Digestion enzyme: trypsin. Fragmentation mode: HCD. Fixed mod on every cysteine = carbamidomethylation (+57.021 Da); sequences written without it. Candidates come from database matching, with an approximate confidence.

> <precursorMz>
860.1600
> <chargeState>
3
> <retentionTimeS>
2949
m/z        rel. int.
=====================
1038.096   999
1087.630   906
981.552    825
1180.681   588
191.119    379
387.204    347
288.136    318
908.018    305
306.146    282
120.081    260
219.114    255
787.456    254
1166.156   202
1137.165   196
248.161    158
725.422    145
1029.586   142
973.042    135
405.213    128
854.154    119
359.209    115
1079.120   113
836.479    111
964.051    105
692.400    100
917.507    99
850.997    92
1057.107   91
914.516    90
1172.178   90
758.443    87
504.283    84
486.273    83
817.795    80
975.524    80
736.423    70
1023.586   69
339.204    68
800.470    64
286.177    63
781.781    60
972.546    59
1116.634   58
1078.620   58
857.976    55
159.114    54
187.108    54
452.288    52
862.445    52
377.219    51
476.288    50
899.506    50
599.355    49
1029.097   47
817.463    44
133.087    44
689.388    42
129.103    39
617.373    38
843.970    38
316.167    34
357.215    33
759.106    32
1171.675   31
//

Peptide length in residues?
22 residues.

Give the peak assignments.
248.161 y2 +TK, 862.445 y7, 975.524 y8 +I, 736.423 y12++, 800.470 y13++ +K, 850.997 y14++ +T, 908.018 y15++ +N, 981.552 y16++ +F, 1038.096 y17++ +L, 1087.630 y18++ +V, 1137.165 y19++ +V, 758.443 y19+++, 1180.681 y20++ +S, 787.456 y20+++, 836.479 y21+++ +F, 219.114 b2 +AF, 306.146 b3 +S, 405.213 b4 +V, 504.283 b5 +V, 617.373 b6 +L, 689.388 b12++, 1166.156 b20++, 129.103 y1-H2O, 899.506 y15-NH3++, 972.546 y16-H2O++, 973.042 y16-NH3++, 1029.097 y17-H2O++, 1029.586 y17-NH3++, 1078.620 y18-H2O++, 1079.120 y18-NH3++, 1171.675 y20-H2O++, 288.136 b3-H2O, 387.204 b4-H2O, 486.273 b5-H2O, 599.355 b6-H2O, 191.119 a2, 377.219 a4, 476.288 a5, 854.154 parent-H2O+++, 159.114 internal SV-CO, 187.108 internal SV, 286.177 internal SVV, 120.081 imm(F)

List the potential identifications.
AFSVVLFNTKNRILIQQRSDTK [99%]